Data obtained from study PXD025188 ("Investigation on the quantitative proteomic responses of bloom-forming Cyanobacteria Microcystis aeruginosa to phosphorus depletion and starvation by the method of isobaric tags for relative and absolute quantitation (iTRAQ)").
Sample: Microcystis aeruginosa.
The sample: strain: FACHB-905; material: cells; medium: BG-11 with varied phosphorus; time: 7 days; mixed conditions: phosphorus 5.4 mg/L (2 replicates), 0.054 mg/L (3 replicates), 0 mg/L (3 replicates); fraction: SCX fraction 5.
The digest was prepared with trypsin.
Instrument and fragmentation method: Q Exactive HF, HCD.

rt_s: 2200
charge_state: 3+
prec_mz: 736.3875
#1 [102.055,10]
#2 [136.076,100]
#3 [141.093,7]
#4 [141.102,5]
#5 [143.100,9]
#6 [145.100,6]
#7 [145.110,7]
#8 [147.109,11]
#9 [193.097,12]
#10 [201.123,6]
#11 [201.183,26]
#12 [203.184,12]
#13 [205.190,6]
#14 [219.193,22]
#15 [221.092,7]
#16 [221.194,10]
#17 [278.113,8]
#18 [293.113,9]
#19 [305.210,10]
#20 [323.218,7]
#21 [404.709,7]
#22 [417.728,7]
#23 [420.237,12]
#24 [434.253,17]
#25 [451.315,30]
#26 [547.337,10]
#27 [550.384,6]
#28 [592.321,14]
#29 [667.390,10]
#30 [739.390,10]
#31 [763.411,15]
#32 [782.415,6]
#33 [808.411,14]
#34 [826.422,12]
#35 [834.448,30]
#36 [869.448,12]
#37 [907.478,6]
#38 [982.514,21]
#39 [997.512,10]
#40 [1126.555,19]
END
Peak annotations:
- 451.315: y1 +K[+304.2054]
- 667.390: y3 +SE
- 782.415: y4 +D
- 869.448: y5 +S
- 434.253: b1 +[+304.2054]-E
- 547.337: b2 +I
- 763.411: b4 +SE
- 834.448: b5 +A
- 997.512: b6 +Y
- 1126.555: b7 +E
- 201.123: internal IS
- 293.113: internal YE
- 102.055: Imm-E
- 136.076: Imm-Y
- 305.210: whole tag
Hits:
  [+304.2054]-EISEAYEVLSDSEK[+304.2054] (secure)
Elemental formula: C82[13C]14H155N21[15N]2O35
Intensity explained: 53%
Bond coverage: 10 of 13
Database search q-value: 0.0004
Taxon: Microcystis aeruginosa
Measured neutral mass: 2206.141 Da